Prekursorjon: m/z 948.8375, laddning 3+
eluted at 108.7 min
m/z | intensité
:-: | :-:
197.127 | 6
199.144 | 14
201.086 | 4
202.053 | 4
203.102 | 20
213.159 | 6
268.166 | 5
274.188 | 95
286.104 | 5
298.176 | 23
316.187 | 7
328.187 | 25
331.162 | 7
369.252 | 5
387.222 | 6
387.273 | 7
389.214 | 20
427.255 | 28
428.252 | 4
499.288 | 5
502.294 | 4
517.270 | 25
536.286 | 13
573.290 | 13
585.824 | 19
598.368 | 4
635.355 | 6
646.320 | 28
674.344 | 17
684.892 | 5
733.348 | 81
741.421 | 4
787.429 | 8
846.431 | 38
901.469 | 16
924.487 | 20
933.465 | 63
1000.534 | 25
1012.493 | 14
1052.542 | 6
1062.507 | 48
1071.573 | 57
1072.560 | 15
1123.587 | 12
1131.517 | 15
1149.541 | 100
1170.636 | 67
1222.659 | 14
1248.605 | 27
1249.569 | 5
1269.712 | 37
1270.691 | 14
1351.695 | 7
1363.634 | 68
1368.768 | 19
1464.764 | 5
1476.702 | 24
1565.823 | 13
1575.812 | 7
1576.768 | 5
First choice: TSAALEKAEVAVVVLDVSESISEQDVR (very strong)
Theoretical neutral mass: 2843.4764 Da
Mass error: +5.0 ppm
Explained intensity: 81%
Bond coverage: 20 of 26
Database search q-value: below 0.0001
Order not shown by the fragments: T1-A4, L5-E6, A8-E9, V26-R27
What each peak is: 199.144 -> internal VV; 201.086 -> internal AE; 213.159 -> internal VL; 274.188 -> y2; 328.187 -> internal VLD; 331.162 -> b4; 369.252 -> internal VAVV; 389.214 -> y3; 427.255 -> internal VVLD; 428.252 -> internal KAEV; 517.270 -> y4; 536.286 -> b11²⁺; 573.290 -> b6; 585.824 -> b12²⁺; 635.355 -> b13²⁺; 646.320 -> y5; 684.892 -> b14²⁺; 733.348 -> y6; 846.431 -> y7; 901.469 -> b9; 933.465 -> y8; 1000.534 -> b10; 1062.507 -> y9; 1071.573 -> b11; 1072.560 -> y20²⁺; 1131.517 -> y10-H2O; 1149.541 -> y10; 1170.636 -> b12; 1248.605 -> y11; 1269.712 -> b13; 1363.634 -> y12; 1368.768 -> b14; 1476.702 -> y13

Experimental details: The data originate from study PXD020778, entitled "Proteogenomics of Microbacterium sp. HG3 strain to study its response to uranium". Species: Microbacterium sp. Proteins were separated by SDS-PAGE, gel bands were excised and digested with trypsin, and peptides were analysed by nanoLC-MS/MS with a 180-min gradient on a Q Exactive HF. The sample: strain: HG3. The digesting enzyme was trypsin. Instrument used: Q Exactive HF.